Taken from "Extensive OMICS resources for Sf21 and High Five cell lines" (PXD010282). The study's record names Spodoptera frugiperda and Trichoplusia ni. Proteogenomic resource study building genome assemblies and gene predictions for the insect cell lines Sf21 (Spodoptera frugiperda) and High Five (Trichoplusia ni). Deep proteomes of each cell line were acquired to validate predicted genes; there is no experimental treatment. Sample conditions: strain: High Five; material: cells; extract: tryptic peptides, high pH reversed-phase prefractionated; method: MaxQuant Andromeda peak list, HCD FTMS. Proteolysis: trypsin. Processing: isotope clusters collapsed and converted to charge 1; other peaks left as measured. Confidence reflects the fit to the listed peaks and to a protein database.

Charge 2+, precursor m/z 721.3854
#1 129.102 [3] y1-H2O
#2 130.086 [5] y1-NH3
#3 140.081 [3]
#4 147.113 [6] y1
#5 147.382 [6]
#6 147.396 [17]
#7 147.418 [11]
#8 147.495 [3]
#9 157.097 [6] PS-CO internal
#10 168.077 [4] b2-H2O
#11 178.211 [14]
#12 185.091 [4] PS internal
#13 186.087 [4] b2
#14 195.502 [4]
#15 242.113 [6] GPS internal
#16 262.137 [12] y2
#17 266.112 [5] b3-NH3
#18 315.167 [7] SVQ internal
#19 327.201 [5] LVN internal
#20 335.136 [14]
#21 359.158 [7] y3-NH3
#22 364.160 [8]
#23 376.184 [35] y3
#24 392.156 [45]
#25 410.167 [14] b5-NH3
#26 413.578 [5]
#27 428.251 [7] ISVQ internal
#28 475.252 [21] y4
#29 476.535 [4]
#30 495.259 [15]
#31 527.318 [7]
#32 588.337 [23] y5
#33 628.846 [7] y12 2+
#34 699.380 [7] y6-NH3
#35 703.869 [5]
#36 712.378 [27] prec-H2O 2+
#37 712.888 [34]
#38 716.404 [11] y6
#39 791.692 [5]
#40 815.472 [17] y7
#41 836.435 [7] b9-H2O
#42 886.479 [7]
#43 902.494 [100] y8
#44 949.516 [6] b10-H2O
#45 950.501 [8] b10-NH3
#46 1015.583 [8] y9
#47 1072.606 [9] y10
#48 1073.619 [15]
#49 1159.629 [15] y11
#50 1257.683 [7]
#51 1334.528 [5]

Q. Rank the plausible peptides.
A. QGPSGISVQLVNDK - 99%

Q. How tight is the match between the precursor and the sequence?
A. The m/z should be 721.3859 in theory, so the error is -0.7 ppm.

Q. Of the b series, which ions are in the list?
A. b2.

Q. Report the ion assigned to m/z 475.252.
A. That's y4 at m/z 475.252, in other words the last 4 residues (VNDK), charge 1+.

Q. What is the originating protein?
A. Nodal modulator 3 (LOC113501382, A0A7E5WC73, Trichoplusia ni), residues 134 to 147.